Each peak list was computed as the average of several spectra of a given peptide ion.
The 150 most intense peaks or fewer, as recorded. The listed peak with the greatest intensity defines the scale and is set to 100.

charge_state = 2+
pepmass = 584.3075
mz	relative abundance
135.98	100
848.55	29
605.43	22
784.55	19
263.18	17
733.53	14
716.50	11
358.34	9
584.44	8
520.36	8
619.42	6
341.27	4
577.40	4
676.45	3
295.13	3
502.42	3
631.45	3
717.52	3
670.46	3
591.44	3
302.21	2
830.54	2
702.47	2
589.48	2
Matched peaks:
- imm. Y, 135.98
- y7+, 848.55
- y5+, 605.43
- y6+, 733.53
- y6-NH3+, 716.50
- b6+, 676.45
- y6-NH3+ isotope, 717.52
- b3-H2O+, 302.21
- y7-H2O+, 830.54
Likeliest peptide: GVYDQIVVM(ox)K, probability 90%
Modifications: oxidation on M9
Matched intensity: 67%
Backbone bonds with an ion: 4 of 9
Stretches of unproven order: G1-Y3, V7-K10

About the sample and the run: Taxon: Zea mays. Method used for fragmentation: HCD. Fragment m/z values are accurate only to about 0.5.